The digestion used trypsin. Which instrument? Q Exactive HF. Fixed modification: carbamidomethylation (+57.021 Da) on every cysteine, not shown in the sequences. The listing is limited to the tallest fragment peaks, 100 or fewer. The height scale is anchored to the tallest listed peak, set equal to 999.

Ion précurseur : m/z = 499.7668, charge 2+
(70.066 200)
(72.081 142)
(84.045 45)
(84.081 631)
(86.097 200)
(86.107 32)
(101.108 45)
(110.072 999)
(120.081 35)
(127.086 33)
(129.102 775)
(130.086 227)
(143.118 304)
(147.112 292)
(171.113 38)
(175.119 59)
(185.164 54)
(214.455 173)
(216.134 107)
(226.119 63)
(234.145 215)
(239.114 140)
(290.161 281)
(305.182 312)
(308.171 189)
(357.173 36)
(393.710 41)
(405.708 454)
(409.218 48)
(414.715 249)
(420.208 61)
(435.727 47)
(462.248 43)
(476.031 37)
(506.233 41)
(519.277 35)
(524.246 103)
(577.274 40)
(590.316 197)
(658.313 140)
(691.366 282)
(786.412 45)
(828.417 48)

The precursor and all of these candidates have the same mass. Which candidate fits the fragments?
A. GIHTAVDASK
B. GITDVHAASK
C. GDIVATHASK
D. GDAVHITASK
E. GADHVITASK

The answer is A. Matched b and y ions stand at 13 for A, 6 for B, 3 for C, 3 for D and 3 for E.

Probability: 0.99
What each peak is: 72.081 Imm-V, 84.081 Imm-K-17, 86.097 Imm-L/I, 101.108 Imm-K, 110.072 Imm-H, 129.102 y1-18, 130.086 y1-17, 143.118 a2, 147.112 y1, 171.113 b2, 216.134 y2-18, 234.145 y2, 239.114 int HT, 290.161 b6^2, 305.182 y3, 308.171 b3, 405.708 y8-18^2, 409.218 b4, 414.715 y8^2, 420.208 y4, 462.248 b5-18, 519.277 y5, 590.316 y6, 691.366 y7, 828.417 y8